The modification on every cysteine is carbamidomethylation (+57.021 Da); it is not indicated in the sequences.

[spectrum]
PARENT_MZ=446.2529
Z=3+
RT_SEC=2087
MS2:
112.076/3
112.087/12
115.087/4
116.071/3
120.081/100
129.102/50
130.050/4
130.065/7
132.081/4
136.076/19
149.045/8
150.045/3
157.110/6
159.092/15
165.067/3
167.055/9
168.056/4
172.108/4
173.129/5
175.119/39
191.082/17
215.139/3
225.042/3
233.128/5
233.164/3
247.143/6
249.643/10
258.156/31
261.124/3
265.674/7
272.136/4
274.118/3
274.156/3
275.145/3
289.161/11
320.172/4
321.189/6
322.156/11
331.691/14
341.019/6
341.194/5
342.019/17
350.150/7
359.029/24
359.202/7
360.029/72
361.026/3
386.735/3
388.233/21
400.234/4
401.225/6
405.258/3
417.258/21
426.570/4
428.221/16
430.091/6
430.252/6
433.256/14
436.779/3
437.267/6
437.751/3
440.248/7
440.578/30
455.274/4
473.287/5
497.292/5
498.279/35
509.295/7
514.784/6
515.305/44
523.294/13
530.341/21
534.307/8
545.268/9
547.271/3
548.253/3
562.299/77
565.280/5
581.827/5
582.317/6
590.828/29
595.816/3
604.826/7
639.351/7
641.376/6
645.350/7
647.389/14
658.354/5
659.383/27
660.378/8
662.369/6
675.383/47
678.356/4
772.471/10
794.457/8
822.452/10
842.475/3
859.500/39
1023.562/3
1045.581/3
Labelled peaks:
112.087: Imm-R-NH3
120.081: Imm-F
136.076: Imm-Y
157.110: y1-H2O+
175.119: y1+
249.643: y4-NH3++
258.156: y4++
320.172: b2+
331.691: y5++
341.194: int. PSR
388.233: y6++
401.225: y3-NH3+
405.258: a3+
433.256: b3+
440.248: prec-H2O+++
440.578: prec-NH3+++
497.292: y4-H2O+
498.279: y4-NH3+
509.295: y8++
515.305: y4+
534.307: a4+
545.268: b4-NH3+
562.299: b4+
581.827: b9++
582.317: y9-NH3++
590.828: y9++
645.350: y5-NH3+
647.389: a5+
658.354: b5-NH3+
662.369: y5+
675.383: b5+
794.457: a6+
822.452: b6+
Ranking: {"RYIEIFPSRR": "highly likely"}
Elemental formula: C61H97N19O15
Error: -3.2 ppm
Matched intensity: 52%
Backbone bonds with an ion: 7 of 9
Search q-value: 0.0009
Protein match: G-rich sequence factor 1 (GRSF1, Q12849)
Location: 317-326
Observed mass: 1335.737 Da
Order not fixed by the main ion series: P7-R9

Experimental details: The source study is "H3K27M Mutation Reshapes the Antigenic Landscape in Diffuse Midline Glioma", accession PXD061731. Sample origin: Homo sapiens. Conditions of this sample: strain: BT245; material: cells; genotype: H3K27M mutant (parental); health: diffuse midline glioma, H3K27-altered; treatment: untreated; medium: tumour stem medium; extract: HLA class I immunoprecipitation (W6/32). Sample preparation did not include digestion with a protease. Which instrument and fragmentation? Orbitrap Exploris 480 and HCD.